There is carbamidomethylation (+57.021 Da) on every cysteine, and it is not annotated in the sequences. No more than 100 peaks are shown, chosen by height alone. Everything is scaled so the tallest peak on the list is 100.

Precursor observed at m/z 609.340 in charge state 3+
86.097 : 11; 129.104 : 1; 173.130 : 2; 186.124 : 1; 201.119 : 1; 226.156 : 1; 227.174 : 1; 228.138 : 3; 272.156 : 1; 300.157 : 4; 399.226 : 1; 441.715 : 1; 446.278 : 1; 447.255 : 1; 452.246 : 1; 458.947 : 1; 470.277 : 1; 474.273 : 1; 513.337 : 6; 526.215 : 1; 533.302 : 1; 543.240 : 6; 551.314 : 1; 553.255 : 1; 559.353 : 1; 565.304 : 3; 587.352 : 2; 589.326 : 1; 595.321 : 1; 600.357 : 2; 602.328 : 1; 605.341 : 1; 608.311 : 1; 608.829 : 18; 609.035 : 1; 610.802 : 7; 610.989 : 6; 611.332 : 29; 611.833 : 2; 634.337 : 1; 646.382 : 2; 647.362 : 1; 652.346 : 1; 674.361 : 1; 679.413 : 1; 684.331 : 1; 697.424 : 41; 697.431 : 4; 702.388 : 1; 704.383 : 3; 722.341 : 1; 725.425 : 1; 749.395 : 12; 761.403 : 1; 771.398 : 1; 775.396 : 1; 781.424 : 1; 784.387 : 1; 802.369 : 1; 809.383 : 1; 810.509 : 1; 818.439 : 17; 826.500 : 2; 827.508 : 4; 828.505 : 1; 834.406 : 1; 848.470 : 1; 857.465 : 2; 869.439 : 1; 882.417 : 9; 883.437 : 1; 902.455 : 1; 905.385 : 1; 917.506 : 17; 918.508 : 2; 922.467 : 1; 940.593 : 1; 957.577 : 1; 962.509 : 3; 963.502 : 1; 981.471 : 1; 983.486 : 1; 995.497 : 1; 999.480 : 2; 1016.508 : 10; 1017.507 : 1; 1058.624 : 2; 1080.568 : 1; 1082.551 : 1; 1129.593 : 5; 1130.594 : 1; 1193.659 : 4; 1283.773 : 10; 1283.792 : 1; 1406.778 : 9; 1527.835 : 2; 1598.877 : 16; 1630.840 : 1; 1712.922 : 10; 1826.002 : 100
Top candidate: INAEDPKTFIPSPGLVK
ID confidence: high, 99%
Competing matches: none
Theoretical neutral mass: 1824.9985 Da; Backbone bonds with an ion: 9 of 16; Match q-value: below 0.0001; Precursor neutral mass: 1824.998 Da; Order not shown by the fragments: E4-D5, P6-K7, P11-S12, P13-K17
Matched peaks: 86.10 is imm. L/I, 129.10 is y1-H2O, 228.14 is b2, 474.27 is internal PKTF, 513.34 is y5, 526.22 is b5-NH3, 543.24 is b5, 565.30 is b10(2+), 587.35 is internal PKTFI, 679.41 is y7-H2O, 697.42 is y7, 810.51 is y8, 869.44 is b8, 957.58 is y9, 999.48 is b9-NH3, 1016.51 is b9, 1017.51 is b9 isotope, 1058.62 is y10, 1129.59 is b10, 1130.59 is b10 isotope, 1283.77 is y12, 1527.84 is y14, 1598.88 is y15, 1712.92 is y16, 1826.00 is precursor
Probably co-isolated: DAIVGDLSGLTR (2+), giving 300.16 is b3, 399.23 is b4, 533.30 is y5, 818.44 is y8, 917.51 is y9

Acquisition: The sample derives from Pseudomonas fluorescens. Conditions of this sample: material: cells; medium: BHI broth; time: 24 h growth; extract: whole-cell lysate, tryptic digest. Digestion enzyme: trypsin. Analysis was carried out on TripleTOF 6600.